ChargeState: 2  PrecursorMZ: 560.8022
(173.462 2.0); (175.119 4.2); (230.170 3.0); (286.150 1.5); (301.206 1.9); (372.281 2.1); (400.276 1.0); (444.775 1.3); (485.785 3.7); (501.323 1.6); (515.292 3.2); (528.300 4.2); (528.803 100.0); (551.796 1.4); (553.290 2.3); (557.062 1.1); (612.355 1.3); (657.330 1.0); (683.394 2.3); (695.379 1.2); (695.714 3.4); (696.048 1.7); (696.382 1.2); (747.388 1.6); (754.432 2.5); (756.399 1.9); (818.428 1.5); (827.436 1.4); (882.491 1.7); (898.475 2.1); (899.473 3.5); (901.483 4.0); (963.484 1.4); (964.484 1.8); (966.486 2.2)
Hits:
1. (+229.16)-AVEM(+15.99)AAQR | 90%
Modifications: a TMT 6/10/11-plex tag on the N-terminus and oxidation on M4
Error: -1.0 ppm
Share of listed intensity explained: 76%
Organism: Homo sapiens
Neutral mass: 1119.590 Da
Stretches of unproven order: E3-A5
Peak assignments: [(175.119, "y1"), (230.170, "tag ion"), (286.150, "y2-NH3"), (301.206, "b1"), (372.281, "a2"), (400.276, "b2"), (501.323, "a3"), (528.803, "precursor-CH4SO^2"), (551.796, "precursor-H2O^2"), (612.355, "b4-CH4SO"), (657.330, "y6-CH4SO"), (683.394, "b5-CH4SO"), (747.388, "b5"), (754.432, "b6-CH4SO"), (756.399, "y7-CH4SO"), (818.428, "b6"), (882.491, "b7-CH4SO")]

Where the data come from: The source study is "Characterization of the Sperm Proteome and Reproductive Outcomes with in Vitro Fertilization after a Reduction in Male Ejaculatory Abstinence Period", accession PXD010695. Origin (species): Homo sapiens. Recorded for this sample: material: sperm from semen; clinical group: normal. Proteins were digested with trypsin. The mass spectrometer used was Orbitrap Fusion, with HCD as the fragmentation method.